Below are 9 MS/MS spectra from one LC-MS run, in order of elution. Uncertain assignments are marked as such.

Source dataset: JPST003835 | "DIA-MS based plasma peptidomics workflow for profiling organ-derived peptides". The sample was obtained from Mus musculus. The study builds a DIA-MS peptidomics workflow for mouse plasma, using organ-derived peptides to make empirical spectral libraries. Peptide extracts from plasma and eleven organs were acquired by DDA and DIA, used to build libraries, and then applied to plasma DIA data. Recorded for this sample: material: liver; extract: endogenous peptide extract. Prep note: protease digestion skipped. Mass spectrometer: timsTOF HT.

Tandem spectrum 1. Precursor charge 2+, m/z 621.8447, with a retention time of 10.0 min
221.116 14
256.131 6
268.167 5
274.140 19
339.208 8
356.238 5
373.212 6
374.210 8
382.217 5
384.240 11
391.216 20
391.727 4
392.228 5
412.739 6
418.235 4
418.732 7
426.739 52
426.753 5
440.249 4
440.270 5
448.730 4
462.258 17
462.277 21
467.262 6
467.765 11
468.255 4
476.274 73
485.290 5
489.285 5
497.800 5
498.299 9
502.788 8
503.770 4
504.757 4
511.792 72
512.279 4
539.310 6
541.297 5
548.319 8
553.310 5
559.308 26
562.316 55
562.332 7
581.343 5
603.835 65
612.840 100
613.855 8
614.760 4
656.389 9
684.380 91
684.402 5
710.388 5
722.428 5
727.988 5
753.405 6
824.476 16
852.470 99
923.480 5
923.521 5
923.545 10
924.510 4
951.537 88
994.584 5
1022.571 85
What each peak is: 221.12 (y2 +TT), 391.22 (y4 +VA), 462.26 (y5 +A), 559.31 (y6 +P), 384.24 (b3 +VQR), 485.29 (b4 +T), 684.38 (b6 +QA), 852.47 (b8 +PA), 426.74 (b8(2+)), 951.54 (b9 +V), 476.27 (b9(2+)), 1022.57 (b10 +A), 511.79 (b10(2+)), 562.32 (b11(2+) +T), 274.14 (y3-H2O), 373.21 (y4-H2O), 541.30 (y6-H2O), 468.26 (b4-NH3), 382.22 (b7-H2O(2+)), 467.26 (b9-H2O(2+)), 467.77 (b9-NH3(2+)), 502.79 (b10-H2O(2+)), 553.31 (b11-H2O(2+)), 356.24 (a3), 656.39 (a6), 824.48 (a8), 923.55 (a9), 994.58 (a10), 612.84 (prec-H2O(2+)), 268.17 (int PAV), 440.25 (int PAVAT)
Proposed sequence: VQRTQAPAVATT [0.99]
Elemental formula: C52H91N17O18
Mass error: +1.6 ppm
Neutral mass: 1241.675 Da

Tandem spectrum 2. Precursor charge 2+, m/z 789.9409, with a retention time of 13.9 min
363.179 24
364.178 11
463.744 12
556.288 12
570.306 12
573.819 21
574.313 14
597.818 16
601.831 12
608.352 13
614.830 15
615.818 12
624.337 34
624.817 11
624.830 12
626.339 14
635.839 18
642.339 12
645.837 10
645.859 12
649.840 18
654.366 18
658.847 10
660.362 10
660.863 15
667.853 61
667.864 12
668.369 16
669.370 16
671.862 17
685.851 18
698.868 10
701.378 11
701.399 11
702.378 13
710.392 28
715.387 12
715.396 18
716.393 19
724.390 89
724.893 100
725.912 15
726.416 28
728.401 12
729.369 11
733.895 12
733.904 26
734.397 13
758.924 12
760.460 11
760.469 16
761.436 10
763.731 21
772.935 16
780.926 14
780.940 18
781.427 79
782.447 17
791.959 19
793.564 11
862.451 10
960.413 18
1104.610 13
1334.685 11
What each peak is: 725.91 (y13(2+)), 363.18 (b4), 760.46 (b7 +IKR), 624.34 (b12(2+)), 1334.69 (b13 +S), 667.85 (b13(2+)), 724.39 (b14(2+) +L), 615.82 (b12-NH3(2+)), 658.85 (b13-H2O(2+)), 715.39 (b14-H2O(2+)), 780.94 (prec-H2O(2+)), 781.43 (prec-NH3(2+)), 724.89 (b14(2+) isotope)
Proposed sequence: AGPHIKRGNNTTSLL [0.99]
Elemental formula: C67H115N23O21
Mass error: +2.2 ppm
Neutral mass: 1577.867 Da

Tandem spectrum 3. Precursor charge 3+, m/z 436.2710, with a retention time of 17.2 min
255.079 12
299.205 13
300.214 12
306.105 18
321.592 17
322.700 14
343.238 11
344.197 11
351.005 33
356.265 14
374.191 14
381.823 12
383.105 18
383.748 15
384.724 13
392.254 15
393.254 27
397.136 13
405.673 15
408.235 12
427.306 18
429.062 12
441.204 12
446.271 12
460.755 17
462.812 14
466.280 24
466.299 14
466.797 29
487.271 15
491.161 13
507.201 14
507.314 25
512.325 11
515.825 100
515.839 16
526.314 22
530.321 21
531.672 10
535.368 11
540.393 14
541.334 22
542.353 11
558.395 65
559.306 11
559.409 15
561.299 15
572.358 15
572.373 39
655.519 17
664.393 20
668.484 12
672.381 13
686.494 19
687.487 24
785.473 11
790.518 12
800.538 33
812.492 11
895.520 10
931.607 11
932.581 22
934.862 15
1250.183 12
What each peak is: 558.40 (y5), 686.49 (y6 +K), 800.54 (y7 +N), 466.30 (y8(2+) +M), 515.83 (y9(2+) +V), 572.37 (y10(2+) +L), 392.25 (y7-NH3(2+)), 507.31 (y9-NH3(2+)), 427.31 (int KGKL)
Proposed sequence: YLVMNKGKLLK [0.99]
Elemental formula: C61H107N15O14S
Mass error: +5.3 ppm
Neutral mass: 1305.791 Da

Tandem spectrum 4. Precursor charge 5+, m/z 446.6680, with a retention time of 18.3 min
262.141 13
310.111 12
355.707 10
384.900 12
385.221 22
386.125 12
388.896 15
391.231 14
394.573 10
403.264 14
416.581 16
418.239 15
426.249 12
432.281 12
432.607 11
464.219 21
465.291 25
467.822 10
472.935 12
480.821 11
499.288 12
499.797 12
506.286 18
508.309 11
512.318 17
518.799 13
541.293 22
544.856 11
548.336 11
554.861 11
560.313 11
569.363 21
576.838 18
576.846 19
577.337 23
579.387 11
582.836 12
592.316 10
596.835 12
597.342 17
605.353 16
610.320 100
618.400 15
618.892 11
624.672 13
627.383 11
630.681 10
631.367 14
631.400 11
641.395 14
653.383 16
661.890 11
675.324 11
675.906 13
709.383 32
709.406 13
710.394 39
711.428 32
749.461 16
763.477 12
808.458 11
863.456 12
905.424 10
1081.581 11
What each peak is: 262.14 (y2 +DK), 610.32 (y5 +GYK), 709.38 (y6 +V), 808.46 (y7 +V), 544.86 (b9(2+)), 618.40 (b10(2+) +F), 675.91 (b11(2+) +D), 711.43 (b12(2+) +A), 592.32 (y5-H2O)
Proposed sequence: VLKHRINVKFDAVVGYKDK [0.90]
Elemental formula: C103H169N29O26
Mass error: +10.9 ppm
Neutral mass: 2228.304 Da

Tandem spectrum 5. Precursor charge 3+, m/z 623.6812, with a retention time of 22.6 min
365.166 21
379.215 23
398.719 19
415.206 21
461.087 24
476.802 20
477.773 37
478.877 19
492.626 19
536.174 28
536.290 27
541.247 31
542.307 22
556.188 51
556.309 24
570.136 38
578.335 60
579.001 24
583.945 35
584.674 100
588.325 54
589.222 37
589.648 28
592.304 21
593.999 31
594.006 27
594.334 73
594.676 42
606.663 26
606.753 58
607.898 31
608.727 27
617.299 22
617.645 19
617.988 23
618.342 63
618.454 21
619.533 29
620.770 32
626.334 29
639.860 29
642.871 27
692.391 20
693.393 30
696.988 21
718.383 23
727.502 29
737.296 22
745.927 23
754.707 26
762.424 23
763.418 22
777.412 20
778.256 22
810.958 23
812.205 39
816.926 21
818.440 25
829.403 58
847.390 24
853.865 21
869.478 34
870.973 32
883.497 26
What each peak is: 578.34 (y10(2+)), 692.39 (y12(2+) +VE), 870.97 (y15(2+) +NKD), 829.40 (b7), 415.21 (b7(2+)), 592.30 (b10(2+) +PEK), 777.41 (b13(2+) +IKE)
Proposed sequence: KNKDVEDPEKIKELIA [0.90]
Elemental formula: C82H141N21O28
Mass error: -2.0 ppm
Neutral mass: 1868.022 Da

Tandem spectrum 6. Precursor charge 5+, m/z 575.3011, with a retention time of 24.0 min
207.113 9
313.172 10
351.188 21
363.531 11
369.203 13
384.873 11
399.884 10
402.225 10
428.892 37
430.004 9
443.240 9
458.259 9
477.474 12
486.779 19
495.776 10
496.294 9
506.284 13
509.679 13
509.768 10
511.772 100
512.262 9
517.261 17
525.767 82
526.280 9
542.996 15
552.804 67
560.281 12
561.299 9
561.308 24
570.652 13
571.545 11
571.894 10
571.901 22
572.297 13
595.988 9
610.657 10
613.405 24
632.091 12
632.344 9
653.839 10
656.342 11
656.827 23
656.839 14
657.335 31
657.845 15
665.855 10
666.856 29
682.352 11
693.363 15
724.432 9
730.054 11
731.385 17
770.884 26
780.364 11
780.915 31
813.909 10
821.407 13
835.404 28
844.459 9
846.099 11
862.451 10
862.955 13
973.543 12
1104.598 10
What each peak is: 693.36 (y5), 1104.60 (y8 +PWK), 552.80 (y8(2+)), 666.86 (y10(2+) +EV), 731.39 (y11(2+) +E), 780.92 (y12(2+) +V), 862.45 (y13(2+) +Y), 525.77 (b9(2+)), 656.83 (b11(2+) +VY), 770.88 (b13(2+) +VE), 835.40 (b14(2+) +E), 402.23 (y6-H2O(2+)), 657.85 (y10-H2O(2+)), 517.26 (b9-NH3(2+)), 207.11 (a2), 571.89 (prec-NH3(5+)), 657.34 (b11(2+) isotope), 862.96 (y13(2+) isotope)
Proposed sequence: SFNHVTRAHVYVEEVPWKRFEKN [0.90]
Elemental formula: C132H194N38O35
Mass error: +4.3 ppm
Neutral mass: 2871.469 Da

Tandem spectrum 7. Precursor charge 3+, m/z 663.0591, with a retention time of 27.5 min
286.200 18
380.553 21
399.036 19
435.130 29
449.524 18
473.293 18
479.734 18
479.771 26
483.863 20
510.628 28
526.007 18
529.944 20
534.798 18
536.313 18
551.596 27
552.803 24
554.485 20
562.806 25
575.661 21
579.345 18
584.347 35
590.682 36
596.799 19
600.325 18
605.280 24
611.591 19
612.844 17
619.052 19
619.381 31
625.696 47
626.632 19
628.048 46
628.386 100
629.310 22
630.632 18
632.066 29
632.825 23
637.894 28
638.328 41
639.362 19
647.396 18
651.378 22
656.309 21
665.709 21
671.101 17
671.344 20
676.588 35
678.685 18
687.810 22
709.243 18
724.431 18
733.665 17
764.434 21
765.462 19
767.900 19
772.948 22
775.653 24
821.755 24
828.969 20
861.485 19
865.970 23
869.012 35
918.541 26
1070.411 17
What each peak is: 869.01 (y15(2+)), 584.35 (b10(2+)), 764.43 (b13(2+) +VNF)
Proposed sequence: LHAHKLRVDPVNFKLLS [0.60]
Neutral mass: 1986.155 Da

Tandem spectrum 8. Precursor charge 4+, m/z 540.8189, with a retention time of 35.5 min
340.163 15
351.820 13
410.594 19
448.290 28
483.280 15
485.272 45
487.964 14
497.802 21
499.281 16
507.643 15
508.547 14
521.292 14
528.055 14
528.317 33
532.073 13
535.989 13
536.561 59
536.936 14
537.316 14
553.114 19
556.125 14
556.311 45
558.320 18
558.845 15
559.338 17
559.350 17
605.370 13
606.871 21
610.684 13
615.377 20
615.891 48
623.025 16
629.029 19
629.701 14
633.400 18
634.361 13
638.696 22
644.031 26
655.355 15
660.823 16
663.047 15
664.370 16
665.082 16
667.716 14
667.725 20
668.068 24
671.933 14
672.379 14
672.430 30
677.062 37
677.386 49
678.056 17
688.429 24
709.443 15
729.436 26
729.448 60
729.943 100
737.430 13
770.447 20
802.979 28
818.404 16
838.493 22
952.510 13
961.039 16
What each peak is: 688.43 (y6), 558.85 (y10(2+)), 615.38 (y11(2+) +L), 410.59 (y11(3+)), 671.93 (y12(2+) +L), 448.29 (y12(3+)), 729.45 (y13(2+) +D), 802.98 (y14(2+) +F), 838.49 (y15(2+) +A), 559.34 (y15(3+)), 678.06 (y18(3+) +INE), 485.27 (b4), 556.31 (b5 +A), 818.40 (b7 +FD), 558.32 (b15(3+)), 644.03 (b17(3+) +RT), 677.06 (b18(3+) +V), 606.87 (y11-NH3(2+)), 528.32 (a5), 536.56 (prec-NH3(4+)), 559.35 (y10(2+) isotope), 729.94 (y13(2+) isotope)
Proposed sequence: KINEAFDLLRSGKSIRTVL [0.99]
Elemental formula: C96H166N28O28
Mass error: +1.8 ppm
Neutral mass: 2159.246 Da

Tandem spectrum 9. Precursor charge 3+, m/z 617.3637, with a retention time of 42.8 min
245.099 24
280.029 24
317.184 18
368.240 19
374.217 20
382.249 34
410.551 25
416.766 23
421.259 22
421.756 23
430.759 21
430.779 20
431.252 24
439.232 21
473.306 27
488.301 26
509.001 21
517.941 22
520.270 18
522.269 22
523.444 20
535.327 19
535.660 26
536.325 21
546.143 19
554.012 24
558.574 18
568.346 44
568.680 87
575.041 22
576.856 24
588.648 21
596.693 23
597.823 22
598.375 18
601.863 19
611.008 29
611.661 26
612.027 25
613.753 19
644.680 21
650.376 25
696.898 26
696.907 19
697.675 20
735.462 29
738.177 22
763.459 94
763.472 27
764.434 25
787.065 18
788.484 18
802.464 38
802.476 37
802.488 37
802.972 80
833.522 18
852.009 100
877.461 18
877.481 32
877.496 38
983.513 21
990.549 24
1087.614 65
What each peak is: 877.48 (y7), 1087.61 (y9 +PL), 650.38 (b5), 763.46 (b6 +L), 430.76 (b7(2+) +P), 802.48 (b13(2+)), 852.01 (b14(2+) +V), 421.76 (b7-H2O(2+)), 735.46 (a6)
Proposed sequence: AFRKFLPLFDRVLVE [0.90]
Elemental formula: C90H140N22O20
Mass error: +4.2 ppm
Neutral mass: 1849.069 Da